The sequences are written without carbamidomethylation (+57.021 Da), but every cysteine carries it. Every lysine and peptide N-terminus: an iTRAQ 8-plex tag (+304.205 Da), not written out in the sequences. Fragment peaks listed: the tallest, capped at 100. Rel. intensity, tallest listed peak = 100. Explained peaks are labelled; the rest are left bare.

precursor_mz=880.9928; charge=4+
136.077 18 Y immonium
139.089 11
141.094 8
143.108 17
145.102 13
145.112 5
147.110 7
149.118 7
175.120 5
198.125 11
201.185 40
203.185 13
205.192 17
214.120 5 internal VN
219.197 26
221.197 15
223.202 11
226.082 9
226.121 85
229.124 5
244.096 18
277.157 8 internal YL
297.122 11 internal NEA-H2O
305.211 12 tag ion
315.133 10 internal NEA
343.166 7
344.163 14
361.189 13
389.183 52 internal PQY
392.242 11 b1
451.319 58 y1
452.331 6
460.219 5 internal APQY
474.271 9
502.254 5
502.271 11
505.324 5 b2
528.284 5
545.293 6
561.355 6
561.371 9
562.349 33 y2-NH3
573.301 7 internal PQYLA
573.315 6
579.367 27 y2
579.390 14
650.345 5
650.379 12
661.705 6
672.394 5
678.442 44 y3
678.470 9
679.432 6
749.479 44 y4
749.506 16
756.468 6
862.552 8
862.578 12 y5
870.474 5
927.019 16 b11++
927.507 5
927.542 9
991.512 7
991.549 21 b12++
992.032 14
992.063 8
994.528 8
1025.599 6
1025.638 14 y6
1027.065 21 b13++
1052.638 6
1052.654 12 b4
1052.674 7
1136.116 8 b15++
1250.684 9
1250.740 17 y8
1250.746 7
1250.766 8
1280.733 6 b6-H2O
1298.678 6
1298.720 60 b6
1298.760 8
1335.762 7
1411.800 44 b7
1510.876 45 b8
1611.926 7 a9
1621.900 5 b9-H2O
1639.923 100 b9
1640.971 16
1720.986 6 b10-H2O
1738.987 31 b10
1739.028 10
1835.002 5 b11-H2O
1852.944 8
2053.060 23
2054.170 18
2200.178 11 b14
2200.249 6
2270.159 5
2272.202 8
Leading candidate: SLKDMDLVEVNEAFAPQYLAVQK
Confidence: near certain
Modifications: only the fixed ones
Theoretical neutral mass: 3519.9415 Da
Cleavages seen: 19 of 22
From protein: Acetyl-CoA acyltransferase 2 (ACAA2, A0ABI7Y556)
Protein's organism: Felis catus
Order not shown by the fragments: K3-D4, M5-D6, P16-Q17

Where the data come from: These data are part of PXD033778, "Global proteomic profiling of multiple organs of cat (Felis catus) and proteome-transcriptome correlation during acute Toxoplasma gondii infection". The sample was prepared from Felis catus. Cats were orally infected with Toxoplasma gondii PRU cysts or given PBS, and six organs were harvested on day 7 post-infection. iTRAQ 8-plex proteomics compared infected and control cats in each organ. The sample: time: 7 days post-infection. Digest: trypsin. The peptides were measured on TripleTOF 5600.